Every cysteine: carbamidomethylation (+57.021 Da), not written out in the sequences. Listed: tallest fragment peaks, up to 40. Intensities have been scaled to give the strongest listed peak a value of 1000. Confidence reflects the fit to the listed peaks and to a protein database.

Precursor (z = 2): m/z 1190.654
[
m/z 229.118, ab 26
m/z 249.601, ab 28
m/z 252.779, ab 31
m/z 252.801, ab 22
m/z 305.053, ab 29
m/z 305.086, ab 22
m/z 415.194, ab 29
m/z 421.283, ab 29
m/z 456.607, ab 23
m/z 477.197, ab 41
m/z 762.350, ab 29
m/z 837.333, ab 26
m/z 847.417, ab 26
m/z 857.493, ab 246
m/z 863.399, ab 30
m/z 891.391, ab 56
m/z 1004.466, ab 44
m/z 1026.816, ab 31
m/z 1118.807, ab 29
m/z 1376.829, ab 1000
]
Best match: WVEAFEEIPPLIVPGLACVIK
How sure: highly likely
Other possibilities: none found
Chemical formula: C114H178N24O29S
Share of listed intensity explained: 85%
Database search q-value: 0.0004
Protein: Virilizer N-terminal domain-containing protein (NEMVEDRAFT_v1g205936, A7S2V5)
Residues: 503-523
Precursor neutral mass: 2379.293 Da
Residues whose order the peaks leave open: W1-E3, A4-E6, P9-V13, P14-K21
Fragment assignments: {"857.49": "y8", "1376.83": "y13", "415.19": "b3", "762.35": "b6", "891.39": "b7", "1004.47": "b8", "863.40": "a7", "229.12": "internal-VE", "421.28": "internal-IPPL", "477.20": "internal-EAFE"}

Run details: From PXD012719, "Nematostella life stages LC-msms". The analysed material came from Nematostella vectensis. The sample was digested using trypsin. Instrument for these spectra: Q Exactive. Fragment m/z values are singly charged equivalents where a charge could be assigned, and as recorded otherwise.